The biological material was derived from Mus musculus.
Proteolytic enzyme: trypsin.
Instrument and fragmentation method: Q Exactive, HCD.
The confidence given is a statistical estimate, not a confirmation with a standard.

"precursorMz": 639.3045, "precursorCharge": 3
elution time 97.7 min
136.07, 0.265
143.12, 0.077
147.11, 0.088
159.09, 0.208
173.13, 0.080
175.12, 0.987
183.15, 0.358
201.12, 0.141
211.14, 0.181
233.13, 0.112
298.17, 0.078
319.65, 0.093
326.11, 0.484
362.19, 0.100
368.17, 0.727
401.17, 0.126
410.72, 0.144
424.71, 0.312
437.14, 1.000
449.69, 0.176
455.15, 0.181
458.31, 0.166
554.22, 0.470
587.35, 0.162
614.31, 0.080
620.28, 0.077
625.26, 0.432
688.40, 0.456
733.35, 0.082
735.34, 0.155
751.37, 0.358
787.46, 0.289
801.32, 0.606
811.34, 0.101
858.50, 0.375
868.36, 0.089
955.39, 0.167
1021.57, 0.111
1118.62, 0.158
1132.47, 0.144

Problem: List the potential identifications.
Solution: HKQEDIPISGWAVEC[Trioxidation]R - 0.90

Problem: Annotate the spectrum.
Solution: 159.09 -> imm W, 173.13 -> int. IS-CO, 175.12 -> y1, 183.15 -> int. IP-CO, 201.12 -> int. IS, 211.14 -> int. IP, 298.17 -> int. PIS, 319.65 -> b5(2+), 326.11 -> y2, 424.71 -> b7(2+), 437.14 -> y3-H2O, 455.15 -> y3, 554.22 -> y4, 620.28 -> b5-H2O, 625.26 -> y5, 733.35 -> b6-H2O, 751.37 -> b6, 811.34 -> y6, 868.36 -> y7, 955.39 -> y8

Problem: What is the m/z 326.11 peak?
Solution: The peak at m/z 326.11 is y2: the last 2 residues (CR), charge 1+.

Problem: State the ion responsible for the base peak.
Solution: The annotation at m/z 437.14 is y3-H2O, which stands for the last 3 residues (ECR), charge 1+ after loss of water.

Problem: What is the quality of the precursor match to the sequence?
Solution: The deviation from the calculated m/z of 639.3037 is +1.2 ppm.

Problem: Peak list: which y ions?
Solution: y1, y2, y3, y4, y5, y6, y7 and y8.